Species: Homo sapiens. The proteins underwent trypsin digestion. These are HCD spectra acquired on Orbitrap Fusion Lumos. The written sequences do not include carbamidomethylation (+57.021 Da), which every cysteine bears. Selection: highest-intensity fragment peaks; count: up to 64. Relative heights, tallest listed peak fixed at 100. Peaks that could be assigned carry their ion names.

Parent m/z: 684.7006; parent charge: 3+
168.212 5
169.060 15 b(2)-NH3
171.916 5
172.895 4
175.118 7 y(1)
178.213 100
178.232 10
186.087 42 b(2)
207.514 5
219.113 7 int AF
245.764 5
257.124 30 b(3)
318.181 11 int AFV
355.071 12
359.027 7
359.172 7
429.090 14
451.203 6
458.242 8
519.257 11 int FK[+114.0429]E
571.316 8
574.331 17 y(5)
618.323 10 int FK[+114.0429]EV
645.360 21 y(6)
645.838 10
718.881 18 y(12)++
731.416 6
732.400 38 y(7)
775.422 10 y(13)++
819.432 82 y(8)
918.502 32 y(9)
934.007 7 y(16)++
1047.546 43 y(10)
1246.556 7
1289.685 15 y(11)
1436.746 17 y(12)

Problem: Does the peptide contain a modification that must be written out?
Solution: Yes. What should be reported: a diglycine remnant of ubiquitin on K8.

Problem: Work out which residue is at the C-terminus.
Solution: Arginine (R)

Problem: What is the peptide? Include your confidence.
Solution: GQAFVIFK[+114.0429]EVSSATNALR (confidence 99%)